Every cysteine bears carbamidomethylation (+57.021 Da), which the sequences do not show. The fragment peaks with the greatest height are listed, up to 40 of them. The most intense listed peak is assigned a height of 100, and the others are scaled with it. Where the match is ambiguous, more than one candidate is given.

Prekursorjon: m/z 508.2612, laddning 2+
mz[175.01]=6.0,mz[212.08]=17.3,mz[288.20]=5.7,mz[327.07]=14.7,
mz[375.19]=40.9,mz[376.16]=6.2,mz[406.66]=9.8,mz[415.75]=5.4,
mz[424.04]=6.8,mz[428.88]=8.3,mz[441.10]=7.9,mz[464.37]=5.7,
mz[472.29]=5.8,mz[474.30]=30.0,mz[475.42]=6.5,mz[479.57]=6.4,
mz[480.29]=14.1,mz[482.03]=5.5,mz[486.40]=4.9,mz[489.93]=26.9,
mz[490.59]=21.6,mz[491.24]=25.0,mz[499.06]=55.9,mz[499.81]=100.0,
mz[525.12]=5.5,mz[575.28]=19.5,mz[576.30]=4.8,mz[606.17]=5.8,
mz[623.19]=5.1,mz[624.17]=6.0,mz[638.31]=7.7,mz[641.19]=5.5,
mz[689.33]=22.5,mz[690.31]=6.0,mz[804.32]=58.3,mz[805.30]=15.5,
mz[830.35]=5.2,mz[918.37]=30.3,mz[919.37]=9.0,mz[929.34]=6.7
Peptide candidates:
#1 PNDNTVSLR 0.99
Formula: C41H70N14O16
Error: -1.5 ppm
Explained intensity: 58%
Cleavages seen: 7 of 8
Measured neutral mass: 1014.508 Da
Peptide ends: one end was not made by the enzyme
Assignments:
804.32: y7
499.06: precursor-18^2
375.19: y3
918.37: y8
474.30: y4
689.33: y6
575.28: y5
212.08: b2
805.30: y7 iso1
327.07: b3
919.37: y8 iso1
441.10: b4
424.04: b4-17
475.42: y4 iso1
376.16: y3 iso1
175.01: y1
690.31: y6 iso1
624.17: b6-17
525.12: b5-17
641.19: b6
623.19: b6-18
576.30: y5 iso1

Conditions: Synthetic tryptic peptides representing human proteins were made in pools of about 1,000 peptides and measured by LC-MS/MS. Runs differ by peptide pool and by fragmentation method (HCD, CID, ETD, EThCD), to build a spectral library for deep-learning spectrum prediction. Recorded for this sample: run type: standard; material: synthetic tryptic peptide pool. Instrument: Orbitrap Fusion ETD (fragmentation by CID). The fragment scans are low resolution (about ±0.5 m/z). The peptides are synthetic standards.